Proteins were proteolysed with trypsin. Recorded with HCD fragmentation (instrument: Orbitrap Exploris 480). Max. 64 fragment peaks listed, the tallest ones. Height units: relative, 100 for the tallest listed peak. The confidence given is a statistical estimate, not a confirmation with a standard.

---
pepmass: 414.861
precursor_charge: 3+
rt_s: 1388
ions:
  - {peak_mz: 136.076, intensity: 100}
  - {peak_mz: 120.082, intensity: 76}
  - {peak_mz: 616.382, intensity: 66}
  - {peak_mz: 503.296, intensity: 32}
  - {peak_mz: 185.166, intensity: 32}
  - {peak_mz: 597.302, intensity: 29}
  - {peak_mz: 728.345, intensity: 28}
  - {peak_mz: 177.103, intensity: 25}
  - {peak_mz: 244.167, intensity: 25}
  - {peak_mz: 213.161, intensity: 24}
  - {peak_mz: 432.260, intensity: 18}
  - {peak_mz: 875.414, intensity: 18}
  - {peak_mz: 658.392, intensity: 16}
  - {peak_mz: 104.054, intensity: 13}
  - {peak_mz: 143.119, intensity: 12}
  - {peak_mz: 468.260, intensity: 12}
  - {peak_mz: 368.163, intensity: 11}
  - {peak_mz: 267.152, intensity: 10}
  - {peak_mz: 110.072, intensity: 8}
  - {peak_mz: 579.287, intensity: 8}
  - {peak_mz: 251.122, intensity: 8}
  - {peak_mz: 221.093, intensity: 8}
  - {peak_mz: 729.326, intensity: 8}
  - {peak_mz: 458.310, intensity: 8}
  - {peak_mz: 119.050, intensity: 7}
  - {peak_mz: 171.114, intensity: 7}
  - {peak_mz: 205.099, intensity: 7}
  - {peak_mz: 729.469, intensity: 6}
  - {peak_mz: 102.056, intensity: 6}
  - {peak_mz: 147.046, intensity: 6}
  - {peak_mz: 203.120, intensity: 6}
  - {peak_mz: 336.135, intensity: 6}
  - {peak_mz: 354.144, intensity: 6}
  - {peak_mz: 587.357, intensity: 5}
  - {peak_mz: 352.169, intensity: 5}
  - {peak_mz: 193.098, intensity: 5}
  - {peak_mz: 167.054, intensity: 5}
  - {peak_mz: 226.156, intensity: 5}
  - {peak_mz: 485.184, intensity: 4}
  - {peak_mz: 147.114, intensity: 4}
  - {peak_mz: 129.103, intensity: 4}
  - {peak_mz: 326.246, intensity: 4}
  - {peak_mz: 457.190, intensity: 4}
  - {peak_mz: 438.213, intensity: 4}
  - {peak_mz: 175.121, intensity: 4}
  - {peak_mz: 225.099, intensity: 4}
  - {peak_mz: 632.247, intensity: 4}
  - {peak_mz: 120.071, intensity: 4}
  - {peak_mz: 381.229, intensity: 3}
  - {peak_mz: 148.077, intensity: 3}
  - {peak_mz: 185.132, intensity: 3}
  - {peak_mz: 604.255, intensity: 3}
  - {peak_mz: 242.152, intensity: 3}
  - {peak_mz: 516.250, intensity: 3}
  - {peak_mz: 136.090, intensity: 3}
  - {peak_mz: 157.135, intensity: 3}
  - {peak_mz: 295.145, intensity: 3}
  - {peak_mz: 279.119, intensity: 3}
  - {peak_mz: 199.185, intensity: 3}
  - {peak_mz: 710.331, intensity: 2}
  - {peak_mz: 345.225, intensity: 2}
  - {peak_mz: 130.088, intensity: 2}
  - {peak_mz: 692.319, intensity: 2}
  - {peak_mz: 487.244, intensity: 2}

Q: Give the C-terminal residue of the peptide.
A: Lysine (K)

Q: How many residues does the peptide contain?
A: 10 residues.

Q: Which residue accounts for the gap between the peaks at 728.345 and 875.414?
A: A residue mass of 147.068, that of phenylalanine (F), matches the observed gap of 147.069.

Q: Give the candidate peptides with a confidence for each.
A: YGFFMESHPK (99%)

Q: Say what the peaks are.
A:
- y1, 147.114
- y2, 244.167
- y3, 381.229
- y4, 468.260
- y5, 597.302
- y6, 728.345
- y7, 875.414
- y7++, 438.213
- b2, 221.093
- b3, 368.163
- y1-H2O, 129.103
- y1-NH3, 130.088
- y2-H2O, 226.156
- y5-H2O, 579.287
- y6-H2O, 710.331
- a2, 193.098
- int(GF-CO), 177.103
- int(GF), 205.099
- int(SH), 225.099
- int(FM-CO), 251.122
- int(FF-CO), 267.152
- int(FM), 279.119
- int(FF), 295.145
- int(ESH-H2O), 336.135
- int(GFF), 352.169
- int(ESH), 354.144
- int(MESH), 485.184
- E immonium, 102.056
- M immonium, 104.054
- H immonium, 110.072
- F immonium, 120.082
- Y immonium, 136.076
Probable second peptide in the scan: VLLAGLSR/2 at m/z 414.77, with y1 175.121, b2 213.161, b3 326.246, y4 432.260, y5 503.296, y6 616.382, y7 729.469